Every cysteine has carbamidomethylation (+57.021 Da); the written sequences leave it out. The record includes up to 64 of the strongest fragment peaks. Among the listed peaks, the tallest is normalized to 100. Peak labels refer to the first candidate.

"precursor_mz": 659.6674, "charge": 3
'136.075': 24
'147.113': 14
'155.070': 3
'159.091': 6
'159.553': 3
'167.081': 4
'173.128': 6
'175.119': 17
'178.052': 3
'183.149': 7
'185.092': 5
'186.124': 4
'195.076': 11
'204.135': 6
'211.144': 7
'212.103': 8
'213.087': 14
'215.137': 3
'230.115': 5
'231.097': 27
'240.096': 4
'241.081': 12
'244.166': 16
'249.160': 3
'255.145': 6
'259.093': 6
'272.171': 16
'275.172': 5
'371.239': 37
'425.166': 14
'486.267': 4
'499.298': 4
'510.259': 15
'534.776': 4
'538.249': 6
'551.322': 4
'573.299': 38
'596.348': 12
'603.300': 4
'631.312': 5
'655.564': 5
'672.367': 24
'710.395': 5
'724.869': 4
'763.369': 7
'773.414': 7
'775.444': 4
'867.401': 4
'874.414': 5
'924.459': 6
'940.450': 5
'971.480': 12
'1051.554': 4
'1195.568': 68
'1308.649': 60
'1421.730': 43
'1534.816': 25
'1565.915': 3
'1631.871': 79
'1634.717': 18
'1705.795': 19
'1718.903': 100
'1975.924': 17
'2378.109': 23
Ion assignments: no assignments
Assignment: unidentified
Precursor neutral mass: 1975.980 Da

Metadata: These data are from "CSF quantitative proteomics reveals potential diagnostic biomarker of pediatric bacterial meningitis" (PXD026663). Organism: Homo sapiens. Sample conditions: material: cerebrospinal fluid. enzyme=trypsin. The experiment used Q Exactive as its mass spectrometer. Processing: isotope clusters collapsed and converted to charge 1; other peaks left as measured.